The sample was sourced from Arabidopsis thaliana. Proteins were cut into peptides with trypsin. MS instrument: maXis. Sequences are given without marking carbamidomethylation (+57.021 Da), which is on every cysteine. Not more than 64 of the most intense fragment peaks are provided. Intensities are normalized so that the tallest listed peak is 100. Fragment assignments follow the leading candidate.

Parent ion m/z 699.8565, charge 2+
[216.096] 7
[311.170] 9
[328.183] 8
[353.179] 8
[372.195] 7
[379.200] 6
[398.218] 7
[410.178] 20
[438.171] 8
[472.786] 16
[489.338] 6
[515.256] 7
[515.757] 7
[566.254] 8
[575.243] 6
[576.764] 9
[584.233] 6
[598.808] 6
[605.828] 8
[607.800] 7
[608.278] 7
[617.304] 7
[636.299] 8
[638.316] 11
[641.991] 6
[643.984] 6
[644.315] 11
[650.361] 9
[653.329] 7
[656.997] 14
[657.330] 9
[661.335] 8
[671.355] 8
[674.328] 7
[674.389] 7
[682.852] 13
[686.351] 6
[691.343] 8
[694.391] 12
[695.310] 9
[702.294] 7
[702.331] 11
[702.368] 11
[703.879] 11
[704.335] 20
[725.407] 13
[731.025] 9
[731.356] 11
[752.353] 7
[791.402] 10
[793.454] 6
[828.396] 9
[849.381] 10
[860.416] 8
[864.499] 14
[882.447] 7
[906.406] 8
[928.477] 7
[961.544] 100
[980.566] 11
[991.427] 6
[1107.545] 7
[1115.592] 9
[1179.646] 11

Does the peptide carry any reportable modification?
Modifications to report: none.

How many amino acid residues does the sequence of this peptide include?
It has 13 residues.

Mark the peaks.
694.39: y6; 793.45: y7 +V; 864.50: y8 +A; 961.54: y9 +P; 671.36: y12 2+ +ENH; 438.17: b4; 849.38: b9; 410.18: a4; 691.34: p-NH3 2+

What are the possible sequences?
GENHPAVGSVYIR (0.99)

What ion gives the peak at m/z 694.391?
The ion at m/z 694.391 is y6, corresponding to the last 6 residues (GSVYIR), charge 1+.